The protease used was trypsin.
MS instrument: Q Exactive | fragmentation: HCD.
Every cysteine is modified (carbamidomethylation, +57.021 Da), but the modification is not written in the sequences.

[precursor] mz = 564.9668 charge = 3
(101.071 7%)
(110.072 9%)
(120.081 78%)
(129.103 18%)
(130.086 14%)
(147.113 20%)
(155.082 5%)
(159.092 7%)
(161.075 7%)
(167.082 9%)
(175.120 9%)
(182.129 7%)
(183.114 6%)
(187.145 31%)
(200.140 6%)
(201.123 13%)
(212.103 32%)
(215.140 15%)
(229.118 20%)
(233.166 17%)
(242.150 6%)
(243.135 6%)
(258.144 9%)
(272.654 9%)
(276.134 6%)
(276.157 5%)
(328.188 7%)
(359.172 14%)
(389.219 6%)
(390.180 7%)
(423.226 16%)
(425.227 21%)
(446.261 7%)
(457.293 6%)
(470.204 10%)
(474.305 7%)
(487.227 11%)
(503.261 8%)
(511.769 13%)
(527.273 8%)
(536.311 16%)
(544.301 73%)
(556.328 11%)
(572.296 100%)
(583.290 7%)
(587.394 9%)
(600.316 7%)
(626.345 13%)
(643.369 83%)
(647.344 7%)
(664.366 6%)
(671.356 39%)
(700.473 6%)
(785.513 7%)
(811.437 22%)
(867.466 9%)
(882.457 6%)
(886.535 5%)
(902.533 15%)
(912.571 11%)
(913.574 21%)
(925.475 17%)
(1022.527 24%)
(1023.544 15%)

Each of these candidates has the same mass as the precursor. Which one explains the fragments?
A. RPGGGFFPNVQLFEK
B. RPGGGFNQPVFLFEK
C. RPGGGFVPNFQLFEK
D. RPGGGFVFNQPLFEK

RPGGGFVPNFQLFEK, listed as C. How many b and y ions does each candidate match? 7 for A, 6 for B, 13 for C and 9 for D.

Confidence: 0.99
Annotated peaks: 572.30 b6, 643.37 a7, 120.08 F immonium, 544.30 a6, 671.36 b7, 212.10 PN internal, 1022.53 y8, 811.44 y6, 425.23 b5, 147.11 y1, 129.10 y1-H2O, 925.48 y7, 536.31 y4, 423.23 y3, 359.17 PNF internal, 130.09 y1-NH3, 511.77 y8++, 487.23 PNFQ internal, 258.14 y2-H2O, 503.26 y8-NH3++, 600.32 PNFQL internal, 101.07 Q immonium, 390.18 NFQ internal, 647.34 y5-NH3, 664.37 y5, 389.22 FQL internal, 276.13 FQ internal, 242.15 QL internal, 882.46 b9, 276.16 y2, 155.08 PG internal